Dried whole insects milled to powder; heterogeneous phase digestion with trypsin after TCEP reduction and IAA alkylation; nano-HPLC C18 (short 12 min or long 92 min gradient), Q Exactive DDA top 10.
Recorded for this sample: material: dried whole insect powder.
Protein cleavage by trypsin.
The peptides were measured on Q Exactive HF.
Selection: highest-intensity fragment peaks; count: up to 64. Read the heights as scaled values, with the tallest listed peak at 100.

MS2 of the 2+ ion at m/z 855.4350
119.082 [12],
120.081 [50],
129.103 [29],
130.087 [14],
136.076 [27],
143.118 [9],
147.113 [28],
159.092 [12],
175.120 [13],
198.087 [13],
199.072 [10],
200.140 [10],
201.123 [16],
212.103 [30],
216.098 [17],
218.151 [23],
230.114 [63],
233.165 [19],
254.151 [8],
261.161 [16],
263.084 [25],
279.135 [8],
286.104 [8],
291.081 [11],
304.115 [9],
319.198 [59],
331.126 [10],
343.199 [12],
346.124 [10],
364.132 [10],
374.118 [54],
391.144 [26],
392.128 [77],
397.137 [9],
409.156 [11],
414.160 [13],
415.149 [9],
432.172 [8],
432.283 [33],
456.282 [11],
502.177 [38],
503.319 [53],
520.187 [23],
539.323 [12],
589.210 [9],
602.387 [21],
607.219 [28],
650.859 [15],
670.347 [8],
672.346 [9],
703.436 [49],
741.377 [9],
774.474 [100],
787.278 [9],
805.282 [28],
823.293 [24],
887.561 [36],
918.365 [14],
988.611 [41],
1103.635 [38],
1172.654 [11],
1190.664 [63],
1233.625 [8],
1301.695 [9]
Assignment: C(pyrocam)FTQSDTIATVALTAK
Confidence: likely
Observed mass: 1708.855 Da
Marked peaks: 147.113 (y1); 218.151 (y2); 319.198 (y3); 432.283 (y4); 503.319 (y5); 602.387 (y6); 703.436 (y7); 774.474 (y8); 887.561 (y9); 988.611 (y10); 1103.635 (y11); 1190.664 (y12); 291.081 (b2); 392.128 (b3); 520.187 (b4); 607.219 (b5); 823.293 (b7); 129.103 (y1-H2O); 130.087 (y1-NH3); 200.140 (y2-H2O); 201.123 (y2-NH3); 1172.654 (y12-H2O); 1301.695 (y13-NH3); 650.859 (y13-H2O++); 374.118 (b3-H2O); 502.177 (b4-H2O); 589.210 (b5-H2O); 805.282 (b7-H2O); 918.365 (b8-H2O); 263.084 (a2); 364.132 (a3); 198.087 (internal QS-H2O); 212.103 (internal TQ-H2O); 216.098 (internal QS); 230.114 (internal TQ); 286.104 (internal SDT-H2O); 304.115 (internal SDT); 331.126 (internal QSD); 343.199 (internal ATVA); 432.172 (internal TQSD); 120.081 (imm. F)